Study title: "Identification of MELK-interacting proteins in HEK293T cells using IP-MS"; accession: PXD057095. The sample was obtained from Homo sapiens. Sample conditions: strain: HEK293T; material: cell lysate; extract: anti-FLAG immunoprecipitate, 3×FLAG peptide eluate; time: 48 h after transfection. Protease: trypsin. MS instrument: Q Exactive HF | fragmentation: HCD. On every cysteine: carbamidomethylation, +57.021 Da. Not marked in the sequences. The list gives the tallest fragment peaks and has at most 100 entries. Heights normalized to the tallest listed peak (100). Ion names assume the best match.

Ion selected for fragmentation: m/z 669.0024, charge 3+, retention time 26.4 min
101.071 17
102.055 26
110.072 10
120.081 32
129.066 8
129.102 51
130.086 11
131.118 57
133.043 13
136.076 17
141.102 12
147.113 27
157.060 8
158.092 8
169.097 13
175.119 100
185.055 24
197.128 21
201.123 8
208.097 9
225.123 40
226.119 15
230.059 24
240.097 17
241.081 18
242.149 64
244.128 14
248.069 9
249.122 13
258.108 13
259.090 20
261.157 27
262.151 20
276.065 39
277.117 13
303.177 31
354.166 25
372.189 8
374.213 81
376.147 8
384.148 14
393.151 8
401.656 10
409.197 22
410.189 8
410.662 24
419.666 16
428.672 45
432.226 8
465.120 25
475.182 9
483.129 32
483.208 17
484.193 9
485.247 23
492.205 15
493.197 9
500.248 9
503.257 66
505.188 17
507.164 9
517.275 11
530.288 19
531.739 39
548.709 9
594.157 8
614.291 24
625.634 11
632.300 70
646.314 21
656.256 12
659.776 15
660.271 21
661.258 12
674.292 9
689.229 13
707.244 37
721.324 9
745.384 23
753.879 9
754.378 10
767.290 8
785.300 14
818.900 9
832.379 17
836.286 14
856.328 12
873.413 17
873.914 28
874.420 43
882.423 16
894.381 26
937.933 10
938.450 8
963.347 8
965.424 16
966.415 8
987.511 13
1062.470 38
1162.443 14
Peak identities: y1 at 147.113 | y2 at 261.157 | y4 at 517.275 | y6 at 745.384 | y7 at 874.420 | y8 at 987.511 | y12++ at 753.879 | y14++ at 882.423 | b2 at 242.149 | b5 at 646.314 | y1-H2O at 129.102 | y1-NH3 at 130.086 | y2-NH3 at 244.128 | y3-NH3 at 372.189 | y4-NH3 at 500.248 | y8-H2O++ at 485.247 | y14-H2O++ at 873.413 | y14-NH3++ at 873.914 | y15-NH3++ at 937.933 | b2-NH3 at 225.123 | imm. Q at 101.071 | imm. E at 102.055 | imm. F at 120.081 | y12++ 13C at 754.378
Peptide candidates:
1. LQQEFEDKLEVEQQNK, 0.99
Elemental formula: C86H137N23O32; Precursor mass error: +2.7 ppm; Matched intensity: 27%; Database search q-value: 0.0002; From protein: Unconventional myosin-XVIIIa (MYO18A, Q92614); Species: Homo sapiens